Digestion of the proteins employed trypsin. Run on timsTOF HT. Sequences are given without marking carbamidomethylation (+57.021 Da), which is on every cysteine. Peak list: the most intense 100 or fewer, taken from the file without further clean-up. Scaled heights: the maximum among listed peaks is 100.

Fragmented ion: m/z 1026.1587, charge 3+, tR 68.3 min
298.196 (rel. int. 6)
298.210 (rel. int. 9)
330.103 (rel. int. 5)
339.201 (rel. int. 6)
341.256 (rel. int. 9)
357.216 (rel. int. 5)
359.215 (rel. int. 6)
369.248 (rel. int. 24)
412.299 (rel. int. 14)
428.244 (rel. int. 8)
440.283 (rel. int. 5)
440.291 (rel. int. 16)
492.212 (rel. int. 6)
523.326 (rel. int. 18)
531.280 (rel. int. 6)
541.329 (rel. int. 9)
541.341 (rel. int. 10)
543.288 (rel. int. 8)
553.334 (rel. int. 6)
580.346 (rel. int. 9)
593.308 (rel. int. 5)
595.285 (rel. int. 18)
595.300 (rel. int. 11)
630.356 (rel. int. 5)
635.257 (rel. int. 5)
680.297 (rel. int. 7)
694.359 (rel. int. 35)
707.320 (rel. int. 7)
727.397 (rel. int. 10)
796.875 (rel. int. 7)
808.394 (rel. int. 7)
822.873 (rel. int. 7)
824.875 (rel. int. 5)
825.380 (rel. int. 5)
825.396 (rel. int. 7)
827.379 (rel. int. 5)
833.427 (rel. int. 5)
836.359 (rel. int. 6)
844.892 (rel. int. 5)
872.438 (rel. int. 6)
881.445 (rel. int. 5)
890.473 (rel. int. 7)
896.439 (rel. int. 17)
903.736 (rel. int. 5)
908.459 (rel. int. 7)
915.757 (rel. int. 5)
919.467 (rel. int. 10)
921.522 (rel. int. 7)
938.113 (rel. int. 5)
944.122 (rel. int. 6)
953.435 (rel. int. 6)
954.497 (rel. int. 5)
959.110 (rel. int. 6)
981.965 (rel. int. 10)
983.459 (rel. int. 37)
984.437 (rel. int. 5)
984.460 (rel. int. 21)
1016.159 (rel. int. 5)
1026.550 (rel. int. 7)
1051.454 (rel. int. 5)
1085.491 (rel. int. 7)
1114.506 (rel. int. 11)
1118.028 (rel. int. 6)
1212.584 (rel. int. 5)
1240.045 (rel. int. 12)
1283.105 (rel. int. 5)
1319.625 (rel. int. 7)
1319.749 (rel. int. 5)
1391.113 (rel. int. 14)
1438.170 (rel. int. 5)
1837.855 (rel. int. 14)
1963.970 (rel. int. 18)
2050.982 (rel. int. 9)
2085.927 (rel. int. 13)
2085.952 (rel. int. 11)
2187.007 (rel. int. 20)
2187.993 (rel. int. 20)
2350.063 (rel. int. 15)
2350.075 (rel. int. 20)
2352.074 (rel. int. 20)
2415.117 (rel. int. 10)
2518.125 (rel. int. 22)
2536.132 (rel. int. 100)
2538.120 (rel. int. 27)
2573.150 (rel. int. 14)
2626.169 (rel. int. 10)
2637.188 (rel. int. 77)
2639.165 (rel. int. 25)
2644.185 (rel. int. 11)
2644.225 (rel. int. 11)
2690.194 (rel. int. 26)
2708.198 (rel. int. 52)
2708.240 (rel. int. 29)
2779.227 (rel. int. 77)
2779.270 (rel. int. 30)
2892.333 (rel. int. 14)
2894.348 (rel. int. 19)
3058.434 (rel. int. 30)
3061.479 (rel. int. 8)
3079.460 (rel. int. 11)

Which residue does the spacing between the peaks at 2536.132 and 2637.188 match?
A gap of 101.056 fits threonine (T), residue mass 101.048.

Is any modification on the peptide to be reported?
Yes, the peptide is modified: oxidation on M28.

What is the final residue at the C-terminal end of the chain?
That is arginine (R).

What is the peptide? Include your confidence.
LALAATGEYTTFHGGTVSNAMSAMVTTM(ox)AR
How sure: very high

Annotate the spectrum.
y5+ 595.29
y6+ +V 694.36
y7+ +M 825.40
y8+ +A 896.44
y9+ +S 983.46
y10+ +M 1114.51
y18+ 1837.86
y20+ +TF 2085.95
y21+ +T 2187.01
y22+ +Y 2350.06
y23++ +E 1240.05
y24+ +G 2536.13
y25+ +T 2637.19
y26+ +A 2708.20
y27+ +A 2779.23
y28+ +L 2892.33
b3+ +LAL 298.21
b4+ +A 369.25
b5+ +A 440.28
b6+ +T 541.33
b8+ +GE 727.40
b9+ +Y 890.47
b20++ 981.97
y6-CH4SO+ 630.36
y9-CH4SO+ 919.47
y19-NH3++ 984.44
y21-NH3++ 1085.49
y23-CH4SO+ 2415.12
y24-H2O+ 2518.13
y26-CH4SO+ 2644.23
y26-H2O+ 2690.19
y28-NH3++ 1438.17
b6-H2O+ 523.33
b7-H2O+ 580.35
b9-H2O+ 872.44
b23-NH3++ 1118.03
b26-H2O++ 1283.11
a4+ 341.26
internal LAAT 357.22
y9+ isotope 984.46
y21+ isotope 2187.99

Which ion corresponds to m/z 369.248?
The identity of the m/z 369.248 peak is b4+: the first 4 residues (LALA), charge 1+.